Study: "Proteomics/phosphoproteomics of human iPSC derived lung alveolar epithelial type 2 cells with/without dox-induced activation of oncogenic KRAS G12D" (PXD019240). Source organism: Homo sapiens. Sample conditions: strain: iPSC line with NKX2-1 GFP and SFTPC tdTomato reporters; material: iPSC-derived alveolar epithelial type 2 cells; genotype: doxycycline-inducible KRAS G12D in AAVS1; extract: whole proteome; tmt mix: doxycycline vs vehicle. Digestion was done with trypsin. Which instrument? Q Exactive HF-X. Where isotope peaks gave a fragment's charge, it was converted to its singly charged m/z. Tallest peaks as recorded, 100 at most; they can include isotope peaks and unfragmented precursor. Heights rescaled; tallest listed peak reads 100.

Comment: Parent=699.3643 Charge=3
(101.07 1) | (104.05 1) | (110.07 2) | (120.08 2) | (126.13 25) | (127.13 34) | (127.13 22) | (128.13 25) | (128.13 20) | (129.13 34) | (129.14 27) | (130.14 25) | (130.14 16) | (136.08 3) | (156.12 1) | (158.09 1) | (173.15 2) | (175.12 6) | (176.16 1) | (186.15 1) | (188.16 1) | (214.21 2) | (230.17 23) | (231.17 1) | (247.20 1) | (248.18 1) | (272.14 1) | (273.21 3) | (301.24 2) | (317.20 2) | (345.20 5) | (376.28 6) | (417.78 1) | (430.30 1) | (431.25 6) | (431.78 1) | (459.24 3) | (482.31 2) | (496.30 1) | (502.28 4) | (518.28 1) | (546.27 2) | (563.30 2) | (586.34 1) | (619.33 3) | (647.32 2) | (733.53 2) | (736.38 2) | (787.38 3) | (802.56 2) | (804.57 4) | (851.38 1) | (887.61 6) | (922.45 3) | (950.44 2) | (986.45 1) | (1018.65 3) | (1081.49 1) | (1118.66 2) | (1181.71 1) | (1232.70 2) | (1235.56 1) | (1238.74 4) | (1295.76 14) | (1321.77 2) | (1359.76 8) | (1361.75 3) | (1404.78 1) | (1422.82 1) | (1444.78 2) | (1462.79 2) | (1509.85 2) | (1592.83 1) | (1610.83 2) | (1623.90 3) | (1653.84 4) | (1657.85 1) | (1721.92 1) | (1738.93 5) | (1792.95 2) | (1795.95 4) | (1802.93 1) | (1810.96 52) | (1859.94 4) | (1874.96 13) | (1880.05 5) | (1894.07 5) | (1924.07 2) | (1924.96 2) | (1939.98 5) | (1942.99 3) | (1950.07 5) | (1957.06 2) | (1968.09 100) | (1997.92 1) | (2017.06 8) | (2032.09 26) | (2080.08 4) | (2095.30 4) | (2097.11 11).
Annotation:
y1: 376.28
y2: 733.53
y3: 804.57
b1: 345.20
b2: 459.24
b3: 546.27
b4: 647.32
b6: 851.38
y4-64: 887.61
y5-64: 1018.65
y6-64: 1181.71
y7-64: 1238.74
b6-64: 787.38
b7-64: 950.44
b8-64: 1081.49
a1: 317.20
a2: 431.25
a3: 518.28
a4: 619.33
immonium M: 104.05
immonium Y: 136.08
whole tag: 230.17
reporter: 126.13
reporter: 127.13
reporter: 127.13
reporter: 128.13
reporter: 128.13
reporter: 129.13
reporter: 129.14
reporter: 130.14
reporter: 130.14
whole tag 13C: 231.17
Ranked matches:
- [+229.1629]-DNSTM[+15.9949]GYMM[+15.9949]AK[+229.1629]K[+229.1629], probability 45%
- [+229.1629]-DNSTM[+15.9949]GYM[+15.9949]MAK[+229.1629]K[+229.1629], probability 40%
Too few site-determining ions to place the modification firmly.